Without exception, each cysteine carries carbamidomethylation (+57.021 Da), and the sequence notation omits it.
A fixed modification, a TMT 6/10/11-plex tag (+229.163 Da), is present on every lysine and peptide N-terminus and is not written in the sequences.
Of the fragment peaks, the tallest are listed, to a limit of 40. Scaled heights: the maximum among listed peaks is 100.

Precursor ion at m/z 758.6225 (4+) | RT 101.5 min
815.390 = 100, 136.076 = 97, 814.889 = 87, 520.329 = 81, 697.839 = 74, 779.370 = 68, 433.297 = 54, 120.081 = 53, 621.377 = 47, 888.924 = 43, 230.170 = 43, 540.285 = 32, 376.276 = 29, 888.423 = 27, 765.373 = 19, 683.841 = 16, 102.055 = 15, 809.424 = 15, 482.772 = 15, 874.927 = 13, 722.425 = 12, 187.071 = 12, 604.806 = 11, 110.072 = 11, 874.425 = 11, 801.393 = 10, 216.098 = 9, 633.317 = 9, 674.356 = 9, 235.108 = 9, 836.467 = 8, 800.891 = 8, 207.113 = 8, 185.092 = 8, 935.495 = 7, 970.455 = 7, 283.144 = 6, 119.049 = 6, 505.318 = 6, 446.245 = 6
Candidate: MMKDDEGEYAFYAGENTTSGK
Estimated confidence: very high, 99%
Alternatives: none close
Calculated mass: 3030.4559 Da; Bond coverage: 14 of 20; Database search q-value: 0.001; Measured neutral mass: 3030.461 Da
Assignments: {"imm E": 102.055, "imm F": 120.081, "imm Y": 136.076, "int EG": 187.071, "int YA-28": 207.113, "int NT": 216.098, "intact tag": 230.170, "int YA": 235.108, "y(1)": 376.276, "y(2)": 433.297, "b(4)(2+)": 482.772, "y(3)": 520.329, "b(5)(2+)": 540.285, "b(6)(2+)": 604.806, "y(4)": 621.377, "b(7)(2+)": 633.317, "b(8)(2+)": 697.839, "y(5)": 722.425, "b(9)(2+)": 779.370, "b(10)(2+)": 814.889, "b(10)(2+)+i": 815.390, "y(6)": 836.467, "y(14)-18(2+)": 874.927, "b(11)(2+)": 888.423, "b(11)(2+)+i": 888.924}

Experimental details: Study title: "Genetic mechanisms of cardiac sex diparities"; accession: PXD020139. The material is from Mus musculus. Experimental condition: material: heart; mixed conditions: sexes and strains or genotypes in one TMT set; fraction: 3. Digest: trypsin. Mass spectrometer: Q Exactive HF. Fragmentation method: HCD.